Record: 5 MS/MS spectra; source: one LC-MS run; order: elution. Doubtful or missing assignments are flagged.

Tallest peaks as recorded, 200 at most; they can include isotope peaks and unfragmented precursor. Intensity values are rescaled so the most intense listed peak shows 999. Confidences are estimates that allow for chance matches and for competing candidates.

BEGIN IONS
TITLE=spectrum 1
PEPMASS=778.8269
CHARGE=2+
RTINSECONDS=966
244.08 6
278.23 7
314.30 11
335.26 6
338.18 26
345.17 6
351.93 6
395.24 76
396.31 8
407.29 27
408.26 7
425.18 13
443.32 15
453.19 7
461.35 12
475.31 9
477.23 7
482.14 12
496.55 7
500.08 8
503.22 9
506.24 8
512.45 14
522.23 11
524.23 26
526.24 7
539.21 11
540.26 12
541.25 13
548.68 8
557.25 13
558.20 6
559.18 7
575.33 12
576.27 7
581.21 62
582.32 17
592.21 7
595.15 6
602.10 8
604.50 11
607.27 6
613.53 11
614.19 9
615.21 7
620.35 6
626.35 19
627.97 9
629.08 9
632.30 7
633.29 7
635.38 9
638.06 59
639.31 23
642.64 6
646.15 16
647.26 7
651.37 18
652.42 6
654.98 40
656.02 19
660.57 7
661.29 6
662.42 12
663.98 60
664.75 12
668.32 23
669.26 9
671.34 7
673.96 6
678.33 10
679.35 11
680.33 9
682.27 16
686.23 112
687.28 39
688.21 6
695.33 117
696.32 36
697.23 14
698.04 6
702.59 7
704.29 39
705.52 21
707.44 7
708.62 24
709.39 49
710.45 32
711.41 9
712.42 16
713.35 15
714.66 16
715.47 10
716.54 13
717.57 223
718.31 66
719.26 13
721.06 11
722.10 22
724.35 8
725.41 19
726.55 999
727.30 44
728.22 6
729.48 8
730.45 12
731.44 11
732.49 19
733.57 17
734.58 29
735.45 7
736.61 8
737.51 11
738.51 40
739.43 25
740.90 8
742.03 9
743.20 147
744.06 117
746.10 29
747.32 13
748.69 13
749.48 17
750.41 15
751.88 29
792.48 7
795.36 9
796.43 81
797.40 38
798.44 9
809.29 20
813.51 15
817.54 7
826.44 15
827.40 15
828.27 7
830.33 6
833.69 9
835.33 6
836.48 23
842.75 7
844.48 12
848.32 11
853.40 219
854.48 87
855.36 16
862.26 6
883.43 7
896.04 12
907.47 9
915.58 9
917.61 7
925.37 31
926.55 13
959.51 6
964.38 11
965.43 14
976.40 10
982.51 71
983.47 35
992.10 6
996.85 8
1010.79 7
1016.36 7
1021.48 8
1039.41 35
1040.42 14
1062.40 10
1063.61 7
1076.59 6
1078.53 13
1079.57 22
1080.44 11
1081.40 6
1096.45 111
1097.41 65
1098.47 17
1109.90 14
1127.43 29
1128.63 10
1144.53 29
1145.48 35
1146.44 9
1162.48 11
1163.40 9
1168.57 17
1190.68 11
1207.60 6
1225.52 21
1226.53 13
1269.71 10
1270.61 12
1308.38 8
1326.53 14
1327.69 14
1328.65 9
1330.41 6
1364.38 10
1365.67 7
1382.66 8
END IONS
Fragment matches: y2 (338.18), y3 (395.24), y3 iso1 (396.31), y4 (581.21), y4 iso1 (582.32), y11^2 (663.98), b6-18 (686.23), y5 (695.33), y5 iso1 (696.32), b6 (704.29), y7 (853.40), y7 iso1 (854.48), y8 (982.51), y8 iso1 (983.47), y9 (1096.45), y9 iso1 (1097.41), b10-18 (1144.53), b10-17 (1145.48), b10-17 iso1 (1146.44), y10 (1225.52), y10 iso1 (1226.53)
Call: ETTENESANE[Carbamidomethyl]GYR
Assignment confidence: 70%
Lower-ranked matches: none in contention

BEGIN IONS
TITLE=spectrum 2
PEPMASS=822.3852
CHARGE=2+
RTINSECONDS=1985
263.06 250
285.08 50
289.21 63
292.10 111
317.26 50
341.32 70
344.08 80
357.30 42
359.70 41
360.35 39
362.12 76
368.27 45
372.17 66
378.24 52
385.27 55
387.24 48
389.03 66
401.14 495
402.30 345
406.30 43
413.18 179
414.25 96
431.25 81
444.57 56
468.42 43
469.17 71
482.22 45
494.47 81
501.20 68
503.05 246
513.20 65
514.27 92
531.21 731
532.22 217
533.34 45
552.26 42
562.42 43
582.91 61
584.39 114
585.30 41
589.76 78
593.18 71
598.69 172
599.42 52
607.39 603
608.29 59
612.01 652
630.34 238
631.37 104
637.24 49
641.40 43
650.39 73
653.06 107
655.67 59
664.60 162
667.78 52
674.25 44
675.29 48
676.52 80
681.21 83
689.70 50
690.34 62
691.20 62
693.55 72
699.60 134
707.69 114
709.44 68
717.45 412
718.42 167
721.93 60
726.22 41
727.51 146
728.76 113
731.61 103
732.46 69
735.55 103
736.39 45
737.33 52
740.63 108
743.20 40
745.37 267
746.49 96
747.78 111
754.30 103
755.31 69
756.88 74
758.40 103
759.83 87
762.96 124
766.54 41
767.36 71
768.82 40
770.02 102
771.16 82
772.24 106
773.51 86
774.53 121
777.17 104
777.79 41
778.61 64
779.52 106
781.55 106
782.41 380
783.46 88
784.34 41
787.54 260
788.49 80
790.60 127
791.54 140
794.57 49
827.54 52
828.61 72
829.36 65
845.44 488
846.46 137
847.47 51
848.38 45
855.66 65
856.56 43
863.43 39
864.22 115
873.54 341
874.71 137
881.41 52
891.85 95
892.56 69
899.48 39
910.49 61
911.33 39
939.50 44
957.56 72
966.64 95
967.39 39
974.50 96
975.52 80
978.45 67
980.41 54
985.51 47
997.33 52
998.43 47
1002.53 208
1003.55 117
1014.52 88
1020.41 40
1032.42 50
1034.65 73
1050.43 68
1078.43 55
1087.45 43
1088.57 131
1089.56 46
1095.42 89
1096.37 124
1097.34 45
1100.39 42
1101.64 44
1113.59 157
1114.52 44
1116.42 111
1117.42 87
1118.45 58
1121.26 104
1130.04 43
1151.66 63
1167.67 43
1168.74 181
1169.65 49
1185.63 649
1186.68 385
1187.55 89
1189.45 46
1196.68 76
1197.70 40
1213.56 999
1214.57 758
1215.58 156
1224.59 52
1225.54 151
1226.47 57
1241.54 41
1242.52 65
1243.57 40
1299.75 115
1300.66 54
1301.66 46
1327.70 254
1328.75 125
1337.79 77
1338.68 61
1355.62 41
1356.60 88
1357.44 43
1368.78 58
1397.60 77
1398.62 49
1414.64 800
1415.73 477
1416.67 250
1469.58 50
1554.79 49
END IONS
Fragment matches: b3 (317.26), b4-18 (413.18), b4 (431.25), y4-17 (514.27), y4 (531.21), y4 iso1 (532.22), y10^2 (607.39), y5 (630.34), y5 iso1 (631.37), y11^2 (664.60), y6 (745.37), y6 iso1 (746.49), b7-17 (754.30), y7 (873.54), y7 iso1 (874.71), b8-18 (881.41), b8 (899.48), b9-17 (997.33), y8 (1002.53), y8 iso1 (1003.55), b9 (1014.52), b10-18 (1095.42), b10-17 (1096.37), b10-17 iso1 (1097.34), b10 (1113.59), b10 iso1 (1114.52), y9 (1116.42), y9 iso1 (1117.42), y10 (1213.56), y10 iso1 (1214.57), b11-18 (1224.59), b11-17 (1225.54), b11-17 iso1 (1226.47), b11 (1242.52), b11 iso1 (1243.57), y11 (1327.70), y11 iso1 (1328.75), b12 (1355.62), y12 (1414.64), y12 iso1 (1415.73), b13 (1469.58)
Call: TQSNPNEQS[Formyl]VELNR
Assignment confidence: 70%
Lower-ranked matches: none in contention

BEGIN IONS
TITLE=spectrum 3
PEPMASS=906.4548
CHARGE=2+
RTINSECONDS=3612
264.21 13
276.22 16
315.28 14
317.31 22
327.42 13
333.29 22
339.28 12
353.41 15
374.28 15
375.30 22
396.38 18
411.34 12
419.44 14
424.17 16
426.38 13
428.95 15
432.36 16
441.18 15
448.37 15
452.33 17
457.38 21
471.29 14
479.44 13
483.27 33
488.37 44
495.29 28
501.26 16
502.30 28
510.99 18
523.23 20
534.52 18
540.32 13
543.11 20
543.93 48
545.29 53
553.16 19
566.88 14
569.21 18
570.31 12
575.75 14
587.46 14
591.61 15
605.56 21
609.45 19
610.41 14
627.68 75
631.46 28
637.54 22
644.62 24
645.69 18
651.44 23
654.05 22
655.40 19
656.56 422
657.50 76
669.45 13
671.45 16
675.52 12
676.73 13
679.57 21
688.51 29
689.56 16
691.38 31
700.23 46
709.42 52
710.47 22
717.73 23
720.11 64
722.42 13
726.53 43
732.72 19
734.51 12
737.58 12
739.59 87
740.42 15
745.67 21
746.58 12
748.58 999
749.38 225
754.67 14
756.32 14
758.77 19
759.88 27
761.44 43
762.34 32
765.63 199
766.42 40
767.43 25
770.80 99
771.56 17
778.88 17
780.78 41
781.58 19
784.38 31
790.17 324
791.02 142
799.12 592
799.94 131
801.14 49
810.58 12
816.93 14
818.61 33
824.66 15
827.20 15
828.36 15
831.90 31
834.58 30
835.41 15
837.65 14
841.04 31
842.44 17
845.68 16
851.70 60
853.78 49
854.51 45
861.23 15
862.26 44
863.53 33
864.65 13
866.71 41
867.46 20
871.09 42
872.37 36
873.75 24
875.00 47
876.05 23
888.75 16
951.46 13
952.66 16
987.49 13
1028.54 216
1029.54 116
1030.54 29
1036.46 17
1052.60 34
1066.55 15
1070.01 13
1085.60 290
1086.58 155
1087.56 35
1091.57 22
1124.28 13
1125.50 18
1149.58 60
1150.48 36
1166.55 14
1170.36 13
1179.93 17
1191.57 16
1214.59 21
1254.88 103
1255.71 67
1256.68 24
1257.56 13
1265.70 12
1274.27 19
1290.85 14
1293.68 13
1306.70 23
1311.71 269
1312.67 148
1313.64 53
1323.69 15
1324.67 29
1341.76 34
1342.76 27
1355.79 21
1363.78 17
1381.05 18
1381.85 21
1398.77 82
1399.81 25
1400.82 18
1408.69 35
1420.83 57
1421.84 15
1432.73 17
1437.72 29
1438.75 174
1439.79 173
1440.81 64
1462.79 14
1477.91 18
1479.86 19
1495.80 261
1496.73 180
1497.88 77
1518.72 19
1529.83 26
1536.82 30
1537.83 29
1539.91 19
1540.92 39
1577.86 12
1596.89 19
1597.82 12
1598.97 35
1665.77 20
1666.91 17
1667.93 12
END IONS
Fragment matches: b3 (317.31), y3 (375.30), b5-18 (483.27), y4 (488.37), y11^2 (656.56), y6 (688.51), y6 iso1 (689.56), y13-18^2 (739.59), y13^2 (748.58), b7 (784.38), y14-18^2 (790.17), y14^2 (799.12), y9 (1028.54), y9 iso1 (1029.54), y10 (1214.59), b12-18 (1306.70), y11 (1311.71), y11 iso1 (1312.67), b12 (1324.67), y12 (1398.77), y12 iso1 (1399.81), b13-17 (1420.83), b13-17 iso1 (1421.84), b13 (1437.72), y13 (1495.80), y13 iso1 (1496.73), b14 (1536.82), b14 iso1 (1537.83)
Call: SQTPSPE[Carbamidomethyl]PNETVLVEK
Assignment confidence: 70%
Lower-ranked matches: none in contention

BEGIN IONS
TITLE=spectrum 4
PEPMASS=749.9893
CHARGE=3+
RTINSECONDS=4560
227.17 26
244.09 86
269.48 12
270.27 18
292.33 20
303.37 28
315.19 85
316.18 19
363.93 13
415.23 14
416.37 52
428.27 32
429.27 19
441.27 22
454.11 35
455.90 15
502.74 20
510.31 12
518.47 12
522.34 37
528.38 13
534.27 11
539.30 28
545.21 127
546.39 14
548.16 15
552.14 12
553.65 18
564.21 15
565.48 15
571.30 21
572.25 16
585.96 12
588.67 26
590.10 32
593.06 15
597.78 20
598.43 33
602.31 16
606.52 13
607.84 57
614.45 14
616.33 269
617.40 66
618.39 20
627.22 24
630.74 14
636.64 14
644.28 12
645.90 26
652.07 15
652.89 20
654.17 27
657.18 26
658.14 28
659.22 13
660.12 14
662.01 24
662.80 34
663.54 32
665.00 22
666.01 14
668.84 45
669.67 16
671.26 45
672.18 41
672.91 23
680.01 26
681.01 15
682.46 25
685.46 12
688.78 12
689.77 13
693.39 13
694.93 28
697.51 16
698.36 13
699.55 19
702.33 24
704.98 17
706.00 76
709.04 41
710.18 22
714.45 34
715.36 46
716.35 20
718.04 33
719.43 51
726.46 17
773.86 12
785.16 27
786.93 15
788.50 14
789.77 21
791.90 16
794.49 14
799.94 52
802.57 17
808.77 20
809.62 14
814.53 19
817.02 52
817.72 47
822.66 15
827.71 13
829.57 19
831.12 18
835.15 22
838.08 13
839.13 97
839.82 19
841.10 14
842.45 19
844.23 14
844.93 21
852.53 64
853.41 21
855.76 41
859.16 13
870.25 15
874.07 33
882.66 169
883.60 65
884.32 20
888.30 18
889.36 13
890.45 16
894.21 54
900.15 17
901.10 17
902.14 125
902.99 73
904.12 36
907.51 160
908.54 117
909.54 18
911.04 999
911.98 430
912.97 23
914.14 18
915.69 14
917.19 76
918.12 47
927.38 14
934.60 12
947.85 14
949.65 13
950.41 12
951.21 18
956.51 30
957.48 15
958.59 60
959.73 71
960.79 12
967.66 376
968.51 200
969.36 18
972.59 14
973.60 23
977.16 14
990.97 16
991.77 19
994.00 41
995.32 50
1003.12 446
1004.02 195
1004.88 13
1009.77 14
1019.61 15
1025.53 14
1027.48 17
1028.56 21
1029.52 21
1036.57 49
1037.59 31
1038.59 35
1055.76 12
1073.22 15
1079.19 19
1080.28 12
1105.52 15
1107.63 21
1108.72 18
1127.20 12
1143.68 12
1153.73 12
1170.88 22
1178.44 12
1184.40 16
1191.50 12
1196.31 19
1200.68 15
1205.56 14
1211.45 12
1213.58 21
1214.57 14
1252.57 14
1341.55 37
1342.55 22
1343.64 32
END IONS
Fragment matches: b2 (244.09), b3 (315.19), y3 (416.37), b4 (428.27), y4 (545.21), y4 iso1 (546.39), y5 (616.33), y5 iso1 (617.40), y14^2 (839.13), y15^2 (882.66), y16-18^2 (902.14), y7 (907.51), y7 iso1 (908.54), y16^2 (911.04), y17^2 (967.66), y18^2 (1003.12), y8 (1036.57), y9 (1107.63), y9 iso1 (1108.72)
Call: DQALGSC[Carbamidomethyl]SANDAEYQAELQR with a sodium ion in place of a proton (+21.982 Da); the site is not settled
Assignment confidence: 90%
Lower-ranked matches: none in contention

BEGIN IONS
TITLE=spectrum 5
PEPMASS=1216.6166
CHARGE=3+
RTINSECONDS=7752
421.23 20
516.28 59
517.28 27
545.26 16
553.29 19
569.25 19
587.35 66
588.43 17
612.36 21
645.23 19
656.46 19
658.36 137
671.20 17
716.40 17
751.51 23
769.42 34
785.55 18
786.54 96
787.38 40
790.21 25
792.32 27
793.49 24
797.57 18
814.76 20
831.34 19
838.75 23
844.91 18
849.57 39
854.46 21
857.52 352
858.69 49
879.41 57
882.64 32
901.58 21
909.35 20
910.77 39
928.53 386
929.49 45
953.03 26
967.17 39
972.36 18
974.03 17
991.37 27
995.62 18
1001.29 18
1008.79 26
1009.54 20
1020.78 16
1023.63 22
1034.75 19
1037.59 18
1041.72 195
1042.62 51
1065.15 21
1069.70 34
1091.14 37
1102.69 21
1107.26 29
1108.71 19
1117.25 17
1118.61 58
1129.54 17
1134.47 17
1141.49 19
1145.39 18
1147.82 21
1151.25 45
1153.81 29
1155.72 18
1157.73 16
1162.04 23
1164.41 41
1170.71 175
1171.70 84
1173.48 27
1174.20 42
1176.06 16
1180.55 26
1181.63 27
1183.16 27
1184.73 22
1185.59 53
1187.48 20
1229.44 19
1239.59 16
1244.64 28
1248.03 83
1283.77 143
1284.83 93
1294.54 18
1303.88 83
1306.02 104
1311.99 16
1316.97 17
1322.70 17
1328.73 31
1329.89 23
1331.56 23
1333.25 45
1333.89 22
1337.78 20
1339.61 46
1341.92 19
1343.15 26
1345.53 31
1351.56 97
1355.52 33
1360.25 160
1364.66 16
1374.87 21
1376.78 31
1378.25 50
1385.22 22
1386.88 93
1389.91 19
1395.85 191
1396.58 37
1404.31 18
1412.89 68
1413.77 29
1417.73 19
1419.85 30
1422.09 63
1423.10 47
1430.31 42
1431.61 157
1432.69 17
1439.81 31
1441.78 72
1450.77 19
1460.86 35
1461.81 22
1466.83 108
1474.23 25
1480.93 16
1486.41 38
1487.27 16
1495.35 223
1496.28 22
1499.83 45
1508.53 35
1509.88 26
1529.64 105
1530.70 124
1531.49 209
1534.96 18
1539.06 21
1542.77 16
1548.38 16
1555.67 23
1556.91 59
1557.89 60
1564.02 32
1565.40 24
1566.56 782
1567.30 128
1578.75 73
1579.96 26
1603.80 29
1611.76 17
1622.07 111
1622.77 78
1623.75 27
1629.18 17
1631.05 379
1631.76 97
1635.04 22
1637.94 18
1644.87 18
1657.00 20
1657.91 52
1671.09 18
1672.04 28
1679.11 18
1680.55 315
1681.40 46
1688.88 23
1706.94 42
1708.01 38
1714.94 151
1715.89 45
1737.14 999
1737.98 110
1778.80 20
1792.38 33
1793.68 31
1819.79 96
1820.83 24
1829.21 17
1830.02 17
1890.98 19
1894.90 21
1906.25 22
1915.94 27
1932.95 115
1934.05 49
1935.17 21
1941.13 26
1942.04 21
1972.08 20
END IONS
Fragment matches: y4 (516.28), y4 iso1 (517.28), y5 (587.35), y5 iso1 (588.43), y6 (658.36), y7-17 (769.42), y7 (786.54), y7 iso1 (787.38), y8 (857.52), y8 iso1 (858.69), y9 (928.53), y9 iso1 (929.49), y10-18 (1023.63), y10 (1041.72), y10 iso1 (1042.62), y11 (1170.71), y11 iso1 (1171.70), y12 (1283.77), y12 iso1 (1284.83), y26^2 (1333.25), y27^2 (1376.78), y13-17 (1395.85), y13 (1412.89), y13 iso1 (1413.77), b29^2 (1431.61), y14 (1499.83), b31^2 (1531.49), y15 (1556.91), y15 iso1 (1557.89), b32^2 (1566.56), b33^2 (1631.05), y16 (1657.91), b34^2 (1680.55), y17 (1714.94), y17 iso1 (1715.89), b35^2 (1737.14), b19-18 (1915.94), y19 (1941.13), y19 iso1 (1942.04)
Call: GGYTISDDSSGN[Deamidated]KPDVILIGTGSELEIAAQAAEVLR
Assignment confidence: 70%
Lower-ranked matches: GGYTISDDSSGNKPDVILIGTGSELEIAAQAAEVLR selected as M+1 - 10%
The 1 Da shift has two readings: isotope or deamidation.

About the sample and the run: Species: Arabidopsis thaliana. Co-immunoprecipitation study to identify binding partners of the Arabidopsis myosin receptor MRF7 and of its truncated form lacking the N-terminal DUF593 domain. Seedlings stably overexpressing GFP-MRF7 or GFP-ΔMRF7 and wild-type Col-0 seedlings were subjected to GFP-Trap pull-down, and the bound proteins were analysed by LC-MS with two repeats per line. Conditions of this sample: strain: Col-0; material: whole seedlings; genotype: overexpression of GFP-ΔMRF7 (lacking DUF593); treatment: GFP-Trap pull-down; time: 2 weeks; medium: half-strength MS agar; extract: GFP-Trap co-immunoprecipitate, in-gel trypsin digest. Digestion was done with trypsin. Mass spectrometer LTQ Orbitrap Velos, fragmentation CID. Low-resolution MS/MS; allow 0.5 m/z on fragment masses.